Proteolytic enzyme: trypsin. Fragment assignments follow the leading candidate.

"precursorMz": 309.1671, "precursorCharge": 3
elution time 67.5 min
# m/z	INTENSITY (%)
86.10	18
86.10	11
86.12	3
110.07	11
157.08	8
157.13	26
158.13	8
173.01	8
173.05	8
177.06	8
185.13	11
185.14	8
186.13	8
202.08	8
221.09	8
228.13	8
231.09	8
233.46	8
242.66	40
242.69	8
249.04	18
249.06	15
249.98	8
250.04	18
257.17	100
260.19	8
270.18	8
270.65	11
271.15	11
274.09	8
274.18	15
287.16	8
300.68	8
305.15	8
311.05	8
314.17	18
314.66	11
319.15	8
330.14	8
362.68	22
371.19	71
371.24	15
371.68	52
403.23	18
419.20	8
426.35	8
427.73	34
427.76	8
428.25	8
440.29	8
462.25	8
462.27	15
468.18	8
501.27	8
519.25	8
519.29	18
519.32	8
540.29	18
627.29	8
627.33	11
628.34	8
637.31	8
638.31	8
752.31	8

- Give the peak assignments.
  * 403.23 = y3 +EVR
* 540.29 = y4 +H
* 270.65 = y4^2+
* 627.33 = y5 +S
* 314.17 = y5^2+
* 371.19 = y6^2+ +N
* 427.73 = y7^2+ +L
* 185.13 = b2 +AL
* 305.15 = y5-H2O^2+
* 362.68 = y6-NH3^2+
* 419.20 = y7-NH3^2+
* 157.13 = a2
* 468.18 = NSHE internal
* 86.10 = Imm-L/I
* 110.07 = Imm-H
* 371.68 = y6^2+ isotope

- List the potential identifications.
  ALNSHEVR
Reliability: 99%

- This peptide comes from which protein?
  nicotinate-nucleotide diphosphorylase (carboxylating) (HG562_06655, A0AAE7P8S6, Helicobacter pylori), residues 113 to 120 (shared; other genes: 3).

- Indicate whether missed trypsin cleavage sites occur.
  None present.

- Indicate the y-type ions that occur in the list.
  y3, y4, y5, y6 and y7.

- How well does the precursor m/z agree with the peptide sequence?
  Referenced to the computed m/z of 309.1665, the error is +1.9 ppm.